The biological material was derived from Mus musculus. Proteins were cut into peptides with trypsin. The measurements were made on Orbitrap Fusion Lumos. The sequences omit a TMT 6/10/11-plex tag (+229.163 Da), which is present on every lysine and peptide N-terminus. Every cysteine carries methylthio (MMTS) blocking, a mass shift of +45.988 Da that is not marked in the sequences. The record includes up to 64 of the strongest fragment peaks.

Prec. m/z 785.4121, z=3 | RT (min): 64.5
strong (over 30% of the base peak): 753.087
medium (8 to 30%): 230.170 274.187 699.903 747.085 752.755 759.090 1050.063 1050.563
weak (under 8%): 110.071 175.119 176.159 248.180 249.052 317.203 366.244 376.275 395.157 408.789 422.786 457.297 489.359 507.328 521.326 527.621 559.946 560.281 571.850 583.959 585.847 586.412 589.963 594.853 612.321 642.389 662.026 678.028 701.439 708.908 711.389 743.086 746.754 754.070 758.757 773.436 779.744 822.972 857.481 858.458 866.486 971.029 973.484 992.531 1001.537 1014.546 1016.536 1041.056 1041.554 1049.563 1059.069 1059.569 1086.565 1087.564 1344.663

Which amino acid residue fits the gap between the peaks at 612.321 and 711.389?
The spacing comes out at 99.068. That corresponds to valine (V), residue mass 99.068.

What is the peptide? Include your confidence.
SGKLS(ph)QELDFVSHNVR
Confidence: very high, 99%

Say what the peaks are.
immonium H: 110.071
y1: 175.119
whole tag: 230.170
y2: 274.187
b1: 317.203
b3^2: 366.244
b4^2: 422.786
b5-H3PO4^2: 457.297
b6-H3PO4^2: 521.326
b7-H3PO4^2: 585.847
y5: 612.321
b8-H3PO4^2: 642.389
b9-H3PO4^2: 699.903
y6: 711.389
precursor-H3PO4^3: 752.755
b10-H3PO4^2: 773.436
precursor-NH3^3: 779.744
b11-H3PO4^2: 822.972
y7: 858.458
b12-H3PO4^2: 866.486
y8: 973.484
y9: 1086.565
y9 13C: 1087.564

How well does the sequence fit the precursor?
Calc. m/z 785.4138, error -2.2 ppm.